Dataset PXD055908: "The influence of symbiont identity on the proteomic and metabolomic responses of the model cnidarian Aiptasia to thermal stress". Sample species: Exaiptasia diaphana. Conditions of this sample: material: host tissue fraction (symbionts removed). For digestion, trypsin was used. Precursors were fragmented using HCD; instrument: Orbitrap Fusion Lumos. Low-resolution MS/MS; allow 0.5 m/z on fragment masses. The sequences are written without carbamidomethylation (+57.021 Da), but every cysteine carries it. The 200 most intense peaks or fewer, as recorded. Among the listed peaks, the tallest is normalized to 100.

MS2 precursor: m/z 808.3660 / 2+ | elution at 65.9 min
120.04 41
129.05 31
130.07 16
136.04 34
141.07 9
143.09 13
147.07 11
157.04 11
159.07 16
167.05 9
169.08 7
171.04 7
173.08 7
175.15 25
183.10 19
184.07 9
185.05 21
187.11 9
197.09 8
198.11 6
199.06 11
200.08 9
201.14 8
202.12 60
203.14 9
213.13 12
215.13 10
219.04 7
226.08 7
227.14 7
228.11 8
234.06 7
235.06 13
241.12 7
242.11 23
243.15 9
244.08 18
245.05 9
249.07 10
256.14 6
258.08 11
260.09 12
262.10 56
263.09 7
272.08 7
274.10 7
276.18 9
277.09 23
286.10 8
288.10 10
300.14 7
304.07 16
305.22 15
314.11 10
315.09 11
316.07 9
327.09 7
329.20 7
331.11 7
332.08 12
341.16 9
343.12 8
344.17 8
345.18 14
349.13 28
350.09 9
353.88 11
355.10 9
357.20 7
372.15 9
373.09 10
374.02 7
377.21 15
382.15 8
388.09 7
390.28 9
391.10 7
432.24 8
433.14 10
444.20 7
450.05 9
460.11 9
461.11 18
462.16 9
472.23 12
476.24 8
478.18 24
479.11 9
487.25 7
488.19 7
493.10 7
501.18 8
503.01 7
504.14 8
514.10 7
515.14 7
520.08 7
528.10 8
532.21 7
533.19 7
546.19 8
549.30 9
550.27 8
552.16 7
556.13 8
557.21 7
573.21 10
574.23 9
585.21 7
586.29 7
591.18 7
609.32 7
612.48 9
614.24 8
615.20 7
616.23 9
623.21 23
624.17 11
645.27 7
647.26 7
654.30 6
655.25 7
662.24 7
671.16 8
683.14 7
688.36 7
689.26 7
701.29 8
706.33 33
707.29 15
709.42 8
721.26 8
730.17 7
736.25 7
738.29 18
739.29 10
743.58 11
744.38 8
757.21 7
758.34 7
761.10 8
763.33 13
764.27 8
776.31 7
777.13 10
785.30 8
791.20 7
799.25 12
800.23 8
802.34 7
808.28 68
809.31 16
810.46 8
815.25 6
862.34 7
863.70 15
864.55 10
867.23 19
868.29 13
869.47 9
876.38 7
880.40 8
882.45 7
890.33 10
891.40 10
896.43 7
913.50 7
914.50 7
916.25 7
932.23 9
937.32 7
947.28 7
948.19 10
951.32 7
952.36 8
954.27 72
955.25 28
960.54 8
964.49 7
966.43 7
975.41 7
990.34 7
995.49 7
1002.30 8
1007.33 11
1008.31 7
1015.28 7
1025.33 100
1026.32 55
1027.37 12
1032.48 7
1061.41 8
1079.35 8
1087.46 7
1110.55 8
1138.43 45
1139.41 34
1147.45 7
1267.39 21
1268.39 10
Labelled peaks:
y1 175.15
y2 262.10
y3 377.21
y4 476.24
y5 623.21
y6 738.29
y7 867.23
y8 954.27
y9 1025.33
y10 1138.43
y11 1267.39
b2 202.12
b3 349.13
b4 478.18
b5 591.18
b6 662.24
y1-H2O 157.04
y2-H2O 244.08
y8-NH3 937.32
b2-NH3 185.05
b3-H2O 331.11
b3-NH3 332.08
b4-H2O 460.11
b4-NH3 461.11
b5-H2O 573.21
b6-NH3 645.27
b9-H2O 975.41
a4 450.05
prec-H2O(2+) 799.25
imm F 120.04
b3 13C 350.09
b4 13C 479.11
y5 13C 624.17
y6 13C 739.29
y7 13C 868.29
y8 13C 955.25
y9 13C 1026.32
y10 13C 1139.41
y11 13C 1268.39
Sequence: SNFEIASEDFVDSR (0.99)
Modifications: none
Calculated monoisotopic mass: 1614.7162 Da
Error: +0.8 ppm
Matched intensity: 37%
Backbone bonds with an ion: 12 of 13
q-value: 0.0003
Precursor neutral mass: 1614.717 Da